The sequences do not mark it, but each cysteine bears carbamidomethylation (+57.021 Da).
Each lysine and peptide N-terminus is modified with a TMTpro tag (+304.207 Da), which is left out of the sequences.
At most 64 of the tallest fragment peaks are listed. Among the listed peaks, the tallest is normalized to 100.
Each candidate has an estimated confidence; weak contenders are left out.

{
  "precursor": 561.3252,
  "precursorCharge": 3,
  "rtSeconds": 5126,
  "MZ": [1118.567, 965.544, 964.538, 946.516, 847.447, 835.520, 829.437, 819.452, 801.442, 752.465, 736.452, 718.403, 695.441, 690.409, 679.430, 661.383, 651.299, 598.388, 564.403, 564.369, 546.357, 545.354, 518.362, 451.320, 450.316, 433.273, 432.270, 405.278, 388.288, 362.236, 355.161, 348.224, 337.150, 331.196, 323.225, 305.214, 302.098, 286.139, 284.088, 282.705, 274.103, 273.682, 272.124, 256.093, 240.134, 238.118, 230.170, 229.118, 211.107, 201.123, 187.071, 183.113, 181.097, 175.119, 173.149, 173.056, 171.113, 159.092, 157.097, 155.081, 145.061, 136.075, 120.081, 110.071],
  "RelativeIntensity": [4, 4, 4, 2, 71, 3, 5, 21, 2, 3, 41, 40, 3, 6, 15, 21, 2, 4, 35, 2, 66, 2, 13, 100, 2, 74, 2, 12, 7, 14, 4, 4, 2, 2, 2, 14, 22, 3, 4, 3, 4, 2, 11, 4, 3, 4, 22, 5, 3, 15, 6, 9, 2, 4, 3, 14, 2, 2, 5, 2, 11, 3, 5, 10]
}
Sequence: GAIN(deam)GEVGDLK
Conf.: 99%
PTMs: deamidation on N4; Elemental formula: C61[13C]14H126N14[15N]4O24; Error: -0.3 ppm; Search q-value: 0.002; Species: Homo sapiens; Precursor neutral mass: 1680.954 Da; Order not fixed by the main ion series: none
Assignments: 145.061 = int N(deam)G-CO, 157.097 = int VG, 173.056 = int N(deam)G, 187.071 = int GE, 201.123 = int IN(deam)-CO, 229.118 = int IN(deam), 272.124 = int VGD, 282.705 = y2²⁺, 284.088 = int N(deam)GE-H2O, 286.139 = int IN(deam)G, 302.098 = int N(deam)GE, 305.214 = cleaved tag, 362.236 = b1, 405.278 = a2, 433.273 = b2, 451.320 = y1, 518.362 = a3, 546.357 = b3, 564.403 = y2, 661.383 = b4, 679.430 = y3, 690.409 = a5, 718.403 = b5, 736.452 = y4, 819.452 = a6, 829.437 = b6-H2O, 835.520 = y5, 847.447 = b6, 946.516 = b7, 1118.567 = b9

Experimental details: This one is from Homo sapiens. Digestion: trypsin. The mass spectrometer used was Orbitrap Exploris 480, with HCD as the fragmentation method.